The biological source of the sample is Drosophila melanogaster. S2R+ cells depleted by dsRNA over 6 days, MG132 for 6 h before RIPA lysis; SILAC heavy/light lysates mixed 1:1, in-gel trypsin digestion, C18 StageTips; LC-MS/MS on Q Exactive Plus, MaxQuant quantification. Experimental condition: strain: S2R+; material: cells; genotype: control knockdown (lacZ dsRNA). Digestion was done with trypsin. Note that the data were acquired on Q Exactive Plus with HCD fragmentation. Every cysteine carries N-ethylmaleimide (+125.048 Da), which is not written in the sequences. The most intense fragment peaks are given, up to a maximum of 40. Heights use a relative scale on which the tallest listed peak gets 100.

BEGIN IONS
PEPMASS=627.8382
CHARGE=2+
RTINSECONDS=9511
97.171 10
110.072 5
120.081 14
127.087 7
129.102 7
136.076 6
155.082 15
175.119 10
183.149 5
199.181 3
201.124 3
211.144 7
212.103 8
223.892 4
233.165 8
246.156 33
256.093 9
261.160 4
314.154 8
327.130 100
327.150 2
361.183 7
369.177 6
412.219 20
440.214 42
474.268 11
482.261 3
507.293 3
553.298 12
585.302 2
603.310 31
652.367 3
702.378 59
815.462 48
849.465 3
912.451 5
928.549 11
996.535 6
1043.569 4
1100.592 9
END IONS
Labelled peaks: 175.119 (y1 +R), 246.156 (y2 +A), 361.183 (y3 +D), 474.268 (y4 +L), 603.310 (y5 +E), 702.378 (y6 +V), 815.462 (y7 +L), 928.549 (y8 +L), 1043.569 (y9 +D), 1100.592 (y10 +G), 155.082 (b2 +[+26.0157]-AG), 212.103 (b3 +G), 327.130 (b4 +D), 440.214 (b5 +L), 553.298 (b6 +L), 652.367 (b7 +V), 585.302 (y5-H2O), 127.087 (a2), 412.219 (a5)
ID: [+26.0157]-AGGDLLVELDAR (fairly high, 90%)
Mods: an acetaldehyde adduct on the N-terminus | Mass error: +0.2 ppm | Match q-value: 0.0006 | Neutral mass: 1253.662 Da | Order not shown by the fragments: A1-G2